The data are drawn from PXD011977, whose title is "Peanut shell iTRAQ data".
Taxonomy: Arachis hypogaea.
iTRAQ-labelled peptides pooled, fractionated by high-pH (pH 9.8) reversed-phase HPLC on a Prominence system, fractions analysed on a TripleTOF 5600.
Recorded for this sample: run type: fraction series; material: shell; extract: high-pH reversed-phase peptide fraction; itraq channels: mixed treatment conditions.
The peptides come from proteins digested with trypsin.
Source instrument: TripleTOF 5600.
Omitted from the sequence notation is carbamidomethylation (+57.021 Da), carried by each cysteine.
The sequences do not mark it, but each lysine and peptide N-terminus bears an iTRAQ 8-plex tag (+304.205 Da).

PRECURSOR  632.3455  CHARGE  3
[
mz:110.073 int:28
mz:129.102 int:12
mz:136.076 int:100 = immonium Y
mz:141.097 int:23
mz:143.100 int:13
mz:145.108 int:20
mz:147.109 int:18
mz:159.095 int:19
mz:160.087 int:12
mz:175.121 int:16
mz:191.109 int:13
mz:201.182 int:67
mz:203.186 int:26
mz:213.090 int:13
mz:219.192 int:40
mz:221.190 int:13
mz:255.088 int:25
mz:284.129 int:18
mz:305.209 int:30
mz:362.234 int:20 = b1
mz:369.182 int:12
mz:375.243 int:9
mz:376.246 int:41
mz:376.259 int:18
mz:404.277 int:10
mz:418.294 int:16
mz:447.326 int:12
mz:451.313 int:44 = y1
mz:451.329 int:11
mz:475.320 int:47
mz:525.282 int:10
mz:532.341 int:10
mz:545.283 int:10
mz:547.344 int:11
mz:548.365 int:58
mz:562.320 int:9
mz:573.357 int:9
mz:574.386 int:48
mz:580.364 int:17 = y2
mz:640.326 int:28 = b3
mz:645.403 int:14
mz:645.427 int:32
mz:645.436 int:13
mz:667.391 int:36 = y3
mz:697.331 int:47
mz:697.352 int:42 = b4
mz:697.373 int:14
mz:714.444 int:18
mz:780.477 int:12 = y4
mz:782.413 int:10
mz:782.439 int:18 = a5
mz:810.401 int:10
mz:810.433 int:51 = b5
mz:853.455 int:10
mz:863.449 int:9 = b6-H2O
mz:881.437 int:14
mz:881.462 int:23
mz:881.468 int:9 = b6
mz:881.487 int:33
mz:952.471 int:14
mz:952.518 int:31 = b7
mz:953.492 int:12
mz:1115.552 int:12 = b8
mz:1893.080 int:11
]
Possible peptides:
1) GYDGLAAYLSEK (high, 99%)
Monoisotopic mass: 1894.0298 Da | Mass error: -8.0 ppm | Cleavages seen: 10 of 11 | Neutral mass: 1894.015 Da